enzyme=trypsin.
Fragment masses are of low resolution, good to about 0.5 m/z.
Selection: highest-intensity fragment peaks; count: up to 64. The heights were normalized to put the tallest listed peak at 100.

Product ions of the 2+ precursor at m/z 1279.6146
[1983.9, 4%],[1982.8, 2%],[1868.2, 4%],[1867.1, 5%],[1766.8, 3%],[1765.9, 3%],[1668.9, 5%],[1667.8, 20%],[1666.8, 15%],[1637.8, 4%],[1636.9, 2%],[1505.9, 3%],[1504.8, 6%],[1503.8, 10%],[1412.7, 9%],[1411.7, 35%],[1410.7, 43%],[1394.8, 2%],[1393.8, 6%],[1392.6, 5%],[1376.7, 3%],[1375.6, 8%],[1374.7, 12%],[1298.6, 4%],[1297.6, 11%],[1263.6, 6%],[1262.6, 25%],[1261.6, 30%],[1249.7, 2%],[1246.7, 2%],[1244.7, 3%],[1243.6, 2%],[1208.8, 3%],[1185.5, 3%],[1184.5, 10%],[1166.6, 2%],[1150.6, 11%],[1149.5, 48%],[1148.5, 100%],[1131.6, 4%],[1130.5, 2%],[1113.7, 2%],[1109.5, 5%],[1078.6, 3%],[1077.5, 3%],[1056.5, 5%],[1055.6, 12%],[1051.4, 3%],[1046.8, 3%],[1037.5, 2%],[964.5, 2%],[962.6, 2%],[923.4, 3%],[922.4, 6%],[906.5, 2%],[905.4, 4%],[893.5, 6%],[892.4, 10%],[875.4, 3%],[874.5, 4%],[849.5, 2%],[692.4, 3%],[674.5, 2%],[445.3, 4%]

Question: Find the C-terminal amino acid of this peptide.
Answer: K, that is, lysine.

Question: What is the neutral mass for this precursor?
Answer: In daltons, 2557.215, from (m/z − 1.00728) × 2.

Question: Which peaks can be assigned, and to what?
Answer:
  445.3 y4
  922.4 y8
  1051.4 y9
  1148.5 y10
  1261.6 y11
  1374.7 y12
  1503.8 y13
  1666.8 y14
  1765.9 y15
  692.4 b5
  892.4 b7
  1184.5 b9
  1297.6 b10
  1410.7 b11
  1636.9 b13
  905.4 y8-NH3
  1130.5 y10-H2O
  1131.6 y10-NH3
  1243.6 y11-H2O
  1037.5 b8-H2O
  1166.6 b9-H2O
  1392.6 b11-H2O
  1393.8 b11-NH3
  1055.6 b8 or y18++
  893.5 b7 iso1
  906.5 y8-NH3 iso1
  923.4 y8 iso1
  1149.5 y10 iso1
  1185.5 b9 iso1
  1262.6 y11 iso1
  1298.6 b10 iso1
  1375.6 y12 iso1
  1394.8 b11-NH3 iso1
  1411.7 b11 iso1
  1504.8 y13 iso1
  1766.8 y15 iso1

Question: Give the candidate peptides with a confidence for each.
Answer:
- WFDKDTVYEILPESFQDSNPK (high, 90%)

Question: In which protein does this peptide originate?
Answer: Glycosyl hydrolase family 13 catalytic domain-containing protein (A0A8W8I5U2), residues 102 to 122; the same sequence is also encoded elsewhere (other genes: 1).